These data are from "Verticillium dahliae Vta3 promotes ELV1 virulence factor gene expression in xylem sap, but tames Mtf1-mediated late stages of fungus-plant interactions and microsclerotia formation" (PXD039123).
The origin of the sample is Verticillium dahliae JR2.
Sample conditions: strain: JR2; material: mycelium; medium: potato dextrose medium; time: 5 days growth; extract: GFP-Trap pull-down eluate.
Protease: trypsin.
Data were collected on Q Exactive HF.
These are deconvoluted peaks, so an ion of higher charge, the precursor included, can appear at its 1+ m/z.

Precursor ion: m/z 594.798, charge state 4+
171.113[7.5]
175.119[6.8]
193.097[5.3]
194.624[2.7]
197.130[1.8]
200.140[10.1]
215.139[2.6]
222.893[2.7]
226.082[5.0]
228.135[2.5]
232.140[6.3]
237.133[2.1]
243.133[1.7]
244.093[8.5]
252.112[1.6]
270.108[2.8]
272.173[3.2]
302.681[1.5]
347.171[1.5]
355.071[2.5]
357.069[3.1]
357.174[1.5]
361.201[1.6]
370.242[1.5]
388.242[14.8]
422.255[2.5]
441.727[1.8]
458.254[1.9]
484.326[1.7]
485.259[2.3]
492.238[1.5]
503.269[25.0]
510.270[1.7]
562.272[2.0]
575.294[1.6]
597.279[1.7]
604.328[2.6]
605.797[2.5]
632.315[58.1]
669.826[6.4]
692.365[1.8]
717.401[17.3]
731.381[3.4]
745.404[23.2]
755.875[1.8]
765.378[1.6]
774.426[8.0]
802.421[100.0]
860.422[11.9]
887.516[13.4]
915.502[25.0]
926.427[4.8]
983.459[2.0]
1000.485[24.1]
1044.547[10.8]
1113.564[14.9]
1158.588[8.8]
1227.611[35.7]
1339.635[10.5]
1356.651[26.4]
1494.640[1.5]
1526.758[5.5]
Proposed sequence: not identified
Neutral mass: 2375.163 Da